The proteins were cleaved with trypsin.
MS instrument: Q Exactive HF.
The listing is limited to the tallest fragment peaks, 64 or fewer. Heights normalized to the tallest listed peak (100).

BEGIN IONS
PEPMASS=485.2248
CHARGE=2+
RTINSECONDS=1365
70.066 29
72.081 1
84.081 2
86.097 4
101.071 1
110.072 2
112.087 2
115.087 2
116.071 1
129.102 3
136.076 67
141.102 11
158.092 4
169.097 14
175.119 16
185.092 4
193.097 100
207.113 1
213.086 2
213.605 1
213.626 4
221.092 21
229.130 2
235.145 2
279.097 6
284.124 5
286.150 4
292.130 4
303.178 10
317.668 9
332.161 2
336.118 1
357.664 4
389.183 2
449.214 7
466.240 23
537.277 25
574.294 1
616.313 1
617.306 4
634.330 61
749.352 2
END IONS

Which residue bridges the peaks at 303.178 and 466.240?
The step is 163.062; tyrosine (Y) has residue mass 163.063 and matches it.

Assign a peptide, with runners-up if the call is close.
{"GYDPAYGAR": "firm"}

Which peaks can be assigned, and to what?
175.119 is y1, 303.178 is y3, 466.240 is y4, 537.277 is y5, 634.330 is y6, 317.668 is y6++, 749.352 is y7, 221.092 is b2, 336.118 is b3, 158.092 is y1-NH3, 229.130 is y2-NH3, 286.150 is y3-NH3, 449.214 is y4-NH3, 617.306 is y6-NH3, 193.097 is a2, 141.102 is int. PA-CO, 169.097 is int. PA, 185.092 is int. DP-CO, 213.086 is int. DP, 279.097 is int. YD, 284.124 is int. DPA, 292.130 is int. AYG, 332.161 is int. PAY, 389.183 is int. PAYG, 70.066 is immonium P, 112.087 is immonium R-NH3, 136.076 is immonium Y

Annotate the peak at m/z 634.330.
The ion y6 gives the peak at m/z 634.330; it corresponds to the last 6 residues (PAYGAR), charge 1+.